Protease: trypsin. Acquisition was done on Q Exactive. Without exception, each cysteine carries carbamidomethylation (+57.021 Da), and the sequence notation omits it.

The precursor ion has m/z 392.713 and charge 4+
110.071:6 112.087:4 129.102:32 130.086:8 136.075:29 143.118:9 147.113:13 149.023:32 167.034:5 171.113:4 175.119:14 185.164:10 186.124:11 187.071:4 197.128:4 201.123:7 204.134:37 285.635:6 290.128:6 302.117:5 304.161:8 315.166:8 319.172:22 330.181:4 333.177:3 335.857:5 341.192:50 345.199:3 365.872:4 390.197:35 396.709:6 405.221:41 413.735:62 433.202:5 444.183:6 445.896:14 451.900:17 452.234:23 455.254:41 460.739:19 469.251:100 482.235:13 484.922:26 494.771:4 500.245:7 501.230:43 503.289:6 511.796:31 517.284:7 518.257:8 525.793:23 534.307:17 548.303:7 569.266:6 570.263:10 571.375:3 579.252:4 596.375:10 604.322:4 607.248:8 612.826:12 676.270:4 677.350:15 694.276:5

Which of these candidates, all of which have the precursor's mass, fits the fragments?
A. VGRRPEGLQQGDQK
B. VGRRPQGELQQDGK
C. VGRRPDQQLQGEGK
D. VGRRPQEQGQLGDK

Candidate C.

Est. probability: 0.99
Interpreted peaks:
112.087,Imm-R-NH3
129.102,a2
130.086,y1-NH3
147.113,y1
186.124,y2-H2O
187.071,int. GE
204.134,y2
315.166,y3-H2O
333.177,y3
341.192,b6++
390.197,y4
396.709,b7-NH3++
405.221,b7++
460.739,b8-NH3++
469.251,b8++
500.245,y5-H2O
501.230,y5-NH3
517.284,b9-NH3++
518.257,y5
525.793,b9++